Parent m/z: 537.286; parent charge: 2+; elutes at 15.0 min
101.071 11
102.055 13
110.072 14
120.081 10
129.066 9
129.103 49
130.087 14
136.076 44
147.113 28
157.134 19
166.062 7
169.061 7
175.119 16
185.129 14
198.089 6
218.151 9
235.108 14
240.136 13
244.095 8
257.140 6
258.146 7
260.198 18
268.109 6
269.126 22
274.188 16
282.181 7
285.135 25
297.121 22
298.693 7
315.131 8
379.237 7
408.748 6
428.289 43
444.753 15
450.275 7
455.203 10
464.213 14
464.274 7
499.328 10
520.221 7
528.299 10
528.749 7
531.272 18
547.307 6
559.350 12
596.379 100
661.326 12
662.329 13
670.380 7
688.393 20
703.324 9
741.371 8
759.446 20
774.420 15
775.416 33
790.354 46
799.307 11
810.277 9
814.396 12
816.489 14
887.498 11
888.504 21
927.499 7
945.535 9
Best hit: EGGAYPAPIAK, very strong, 99%
Molecular formula: C49H76N12O15
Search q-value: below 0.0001
Source protein: Formate dehydrogenase, alpha subunit, selenocysteine-containing (fdnG-1, Q72EJ1)
Position in protein: 659-669
Neutral mass: 1072.557 Da
Annotation:
mz,ion
147.11,y1
218.15,y2
428.29,y4
499.33,y5
596.38,y6
298.69,y6^2+
759.45,y7
887.50,y9
244.10,b3
315.13,b4
129.10,y1-18
130.09,y1-17
927.50,y10-17
169.06,b2-18
297.12,b4-18
102.06,a1
282.18,internal API
379.24,internal PAPI
450.28,internal PAPIA
136.08,immonium Y

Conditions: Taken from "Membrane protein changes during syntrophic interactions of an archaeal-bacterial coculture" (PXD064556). The study covers Nitratidesulfovibrio vulgaris str. Hildenborough and Methanococcus maripaludis S2. Sample conditions: material: whole cells; medium: CCMA medium, anaerobic, 37 °C; time: stationary phase. Protein cleavage by trypsin. The measurements used Orbitrap Exploris 480 as the mass spectrometer and HCD for fragmentation.